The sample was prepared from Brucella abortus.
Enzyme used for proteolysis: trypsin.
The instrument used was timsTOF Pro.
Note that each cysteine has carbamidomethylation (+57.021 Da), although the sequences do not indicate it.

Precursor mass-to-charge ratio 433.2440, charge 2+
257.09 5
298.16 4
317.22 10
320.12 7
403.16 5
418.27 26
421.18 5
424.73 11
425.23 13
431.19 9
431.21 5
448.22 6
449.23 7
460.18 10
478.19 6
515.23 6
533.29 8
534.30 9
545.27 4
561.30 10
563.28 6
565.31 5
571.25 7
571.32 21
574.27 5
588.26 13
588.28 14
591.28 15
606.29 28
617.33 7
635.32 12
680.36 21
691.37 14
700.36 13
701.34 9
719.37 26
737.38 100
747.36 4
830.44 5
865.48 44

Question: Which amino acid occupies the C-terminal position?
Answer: The residue is lysine (K).

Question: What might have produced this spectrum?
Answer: {"KGFDTGIK": "firm, 99%"}

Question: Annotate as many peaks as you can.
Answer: 317.22 = y3, 418.27 = y4, 533.29 = y5, 680.36 = y6, 737.38 = y7, 448.22 = b4, 606.29 = b6, 719.37 = b7, 431.19 = b4-17, 588.28 = b6-18, 691.37 = a7, 424.73 = prec-17(2+), 865.48 = prec, 320.12 = int(GFD)

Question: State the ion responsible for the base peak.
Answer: That's y7 at m/z 737.38, in other words the last 7 residues (GFDTGIK), charge 1+.

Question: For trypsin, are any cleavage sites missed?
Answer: Missed cleavages: 1; C-terminal to K1.